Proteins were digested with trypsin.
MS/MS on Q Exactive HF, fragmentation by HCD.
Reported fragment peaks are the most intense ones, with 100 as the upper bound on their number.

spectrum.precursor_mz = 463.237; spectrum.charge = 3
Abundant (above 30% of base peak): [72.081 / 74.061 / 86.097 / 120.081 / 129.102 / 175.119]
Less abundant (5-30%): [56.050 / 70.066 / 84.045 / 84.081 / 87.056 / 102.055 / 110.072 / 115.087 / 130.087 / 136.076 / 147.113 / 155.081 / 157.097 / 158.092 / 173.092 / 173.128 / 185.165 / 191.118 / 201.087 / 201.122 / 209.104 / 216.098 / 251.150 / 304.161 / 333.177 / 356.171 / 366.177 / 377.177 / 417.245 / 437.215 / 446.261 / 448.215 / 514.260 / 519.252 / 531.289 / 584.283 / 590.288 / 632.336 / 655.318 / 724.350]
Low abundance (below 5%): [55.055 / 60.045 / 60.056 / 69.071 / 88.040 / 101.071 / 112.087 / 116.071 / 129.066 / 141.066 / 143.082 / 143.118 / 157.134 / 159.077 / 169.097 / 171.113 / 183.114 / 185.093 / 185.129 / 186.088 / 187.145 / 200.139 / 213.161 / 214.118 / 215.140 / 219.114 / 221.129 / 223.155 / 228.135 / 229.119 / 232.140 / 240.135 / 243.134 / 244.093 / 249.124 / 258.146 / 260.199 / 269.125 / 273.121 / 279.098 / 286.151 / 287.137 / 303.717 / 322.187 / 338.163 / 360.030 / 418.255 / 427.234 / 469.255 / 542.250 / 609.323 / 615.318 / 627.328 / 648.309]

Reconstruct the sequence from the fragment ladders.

Given a precursor m/z of 463.237 and a charge of 3+, the neutral mass equals 1386.689 Da.

y fragments, read from the C-terminus, starting with one water and one proton (19.018):
y1 175.119: +156.101 = R
y2 304.161: +129.042 = E
y3 417.245: +113.084 = L/I
y4 531.289: +114.044 = N
y5 632.336: +101.047 = T
Subtract the last y ion from the whole peptide (MH+): 755.36 = residues left unassigned

b ions read from the N-terminal end; the starting point is a proton (1.007):
b2 219.114: +218.107 = a gap consistent with A + F
b3 356.171: +137.057 = H
b4 469.255: +113.084 = L/I
b5 584.283: +115.028 = D
b6 655.318: +71.035 = A

b 655.318 plus y 632.336 differs from the neutral mass plus two protons by 101.05 = T

The steps fix [gap 218.107]HLDATTNLER, where a mass stands for residues that they leave open. L is written for L/I.

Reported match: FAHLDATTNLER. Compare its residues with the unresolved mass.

The gap of 218.107 is FA, calculated 218.106.
Its calculated mass is 1386.689 Da, and the precursor gives 1386.689.

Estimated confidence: 0.99
Annotation: 74.061: T immonium, 84.045: E-H2O immonium, 86.097: L/I immonium, 87.056: N immonium, 88.040: D immonium, 102.055: E immonium, 110.072: H immonium, 112.087: R-NH3 immonium, 120.081: F immonium, 158.092: y1-NH3, 175.119: y1, 191.118: a2, 219.114: b2, 286.151: y2-H2O, 287.137: y2-NH3, 304.161: y2, 322.187: internal AHL, 338.163: b3-H2O, 356.171: b3, 366.177: internal HLD, 417.245: y3, 437.215: internal AHLD, 469.255: b4, 514.260: y4-NH3, 531.289: y4, 584.283: b5, 627.328: a6, 632.336: y5, 655.318: b6